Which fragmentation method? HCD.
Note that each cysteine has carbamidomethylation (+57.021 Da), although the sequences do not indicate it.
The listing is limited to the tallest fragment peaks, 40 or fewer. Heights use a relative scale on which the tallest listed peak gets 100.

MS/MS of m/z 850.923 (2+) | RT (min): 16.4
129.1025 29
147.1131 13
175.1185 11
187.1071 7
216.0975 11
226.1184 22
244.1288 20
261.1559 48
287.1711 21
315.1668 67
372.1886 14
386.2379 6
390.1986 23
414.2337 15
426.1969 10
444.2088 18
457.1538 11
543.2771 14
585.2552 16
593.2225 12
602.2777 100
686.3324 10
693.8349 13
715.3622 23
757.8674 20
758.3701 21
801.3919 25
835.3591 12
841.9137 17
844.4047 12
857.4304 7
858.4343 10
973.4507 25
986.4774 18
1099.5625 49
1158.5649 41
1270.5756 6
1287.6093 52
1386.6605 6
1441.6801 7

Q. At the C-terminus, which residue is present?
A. Lysine [K].

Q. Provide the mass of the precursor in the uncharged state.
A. Multiplying (m/z − 1.00728) by 2 gives a neutral mass of 1699.831 Da.

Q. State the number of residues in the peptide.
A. Number of residues: 16.

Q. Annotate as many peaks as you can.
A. y1-H2O (129.1025); y1 (147.1131); b2 (187.1071); int. SGA (216.0975); b3-H2O (226.1184); b3 (244.1288); y2 (261.1559); a4 (287.1711); b4 (315.1668); y3-H2O (372.1886); a5 (386.2379); y3 (390.1986); b5 (414.2337); int. EGKE (444.2088); b6 (543.2771); y5-NH3 (585.2552); y5 (602.2777); y12(2+) (693.8349); y6 (715.3622); y14(2+) (757.8674); y14(2+) M+1 (758.3701); y15(2+) (801.3919); precursor-H2O(2+) (841.9137); y7 (844.4047); b9 (857.4304); y8 (973.4507); b10 (986.4774); b11 (1099.5625); y10 (1158.5649); y11-NH3 (1270.5756); y11 (1287.6093); y12 (1386.6605)

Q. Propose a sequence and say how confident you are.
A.
#1 VSGAVEGKEELPDENK: 0.99

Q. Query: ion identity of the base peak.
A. Peak m/z 602.2777 -> y5: the last 5 residues (PDENK), charge 1+.

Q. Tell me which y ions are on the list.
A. y1, y2, y3, y5, y6, y7, y8, y10, y11, y12, y14 and y15.

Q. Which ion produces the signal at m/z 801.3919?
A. The ion y15(2+) gives the peak at m/z 801.3919; it corresponds to the last 15 residues (SGAVEGKEELPDENK), charge 2+.